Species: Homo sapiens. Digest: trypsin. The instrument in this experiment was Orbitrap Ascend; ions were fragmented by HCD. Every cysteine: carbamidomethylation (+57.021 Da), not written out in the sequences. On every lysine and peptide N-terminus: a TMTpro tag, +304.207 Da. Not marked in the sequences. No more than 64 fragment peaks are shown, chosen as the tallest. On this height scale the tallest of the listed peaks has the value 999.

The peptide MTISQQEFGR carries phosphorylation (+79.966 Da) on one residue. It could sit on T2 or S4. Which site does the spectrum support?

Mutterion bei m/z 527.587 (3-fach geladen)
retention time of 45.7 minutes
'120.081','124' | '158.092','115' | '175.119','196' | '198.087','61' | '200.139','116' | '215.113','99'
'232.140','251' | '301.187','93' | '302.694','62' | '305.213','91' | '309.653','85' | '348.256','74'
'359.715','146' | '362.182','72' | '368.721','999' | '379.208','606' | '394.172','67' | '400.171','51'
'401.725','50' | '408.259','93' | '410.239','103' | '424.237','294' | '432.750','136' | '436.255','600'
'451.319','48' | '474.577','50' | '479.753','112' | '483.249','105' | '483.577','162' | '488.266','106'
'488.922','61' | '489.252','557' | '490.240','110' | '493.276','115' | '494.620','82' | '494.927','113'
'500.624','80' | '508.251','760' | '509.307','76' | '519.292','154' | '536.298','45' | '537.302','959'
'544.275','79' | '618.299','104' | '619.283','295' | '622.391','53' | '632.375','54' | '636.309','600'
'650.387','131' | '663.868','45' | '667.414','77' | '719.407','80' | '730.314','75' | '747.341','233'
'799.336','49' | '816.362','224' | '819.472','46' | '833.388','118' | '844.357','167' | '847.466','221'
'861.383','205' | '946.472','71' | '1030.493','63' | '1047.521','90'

With the modification at S4, the peptide reads MTIS(ph)QQEFGR. The observation of b2 at 537.302 and b3 at 650.387 is consistent with S4 and inconsistent with T2.

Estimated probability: 99%
Assignments:
- 175.12: y1
- 232.14: y2
- 379.21: y3
- 508.25: y4
- 636.31: y5
- 436.26: b1
- 537.30: b2
- 650.39: b3
- 158.09: y1-NH3
- 215.11: y2-NH3
- 362.18: y3-NH3
- 490.24: y4-H2O
- 618.30: y5-H2O
- 619.28: y5-NH3
- 309.65: y5-H2O++
- 747.34: y6-NH3
- 833.39: y7-H3PO4
- 946.47: y8-H3PO4
- 1047.52: y9-H3PO4
- 519.29: b2-H2O
- 632.38: b3-H2O
- 719.41: b4-H3PO4
- 847.47: b5-H3PO4
- 408.26: a1
- 509.31: a2
- 622.39: a3
- 494.93: precursor-H3PO4+++
- 120.08: imm(F)
- 305.21: cleaved tag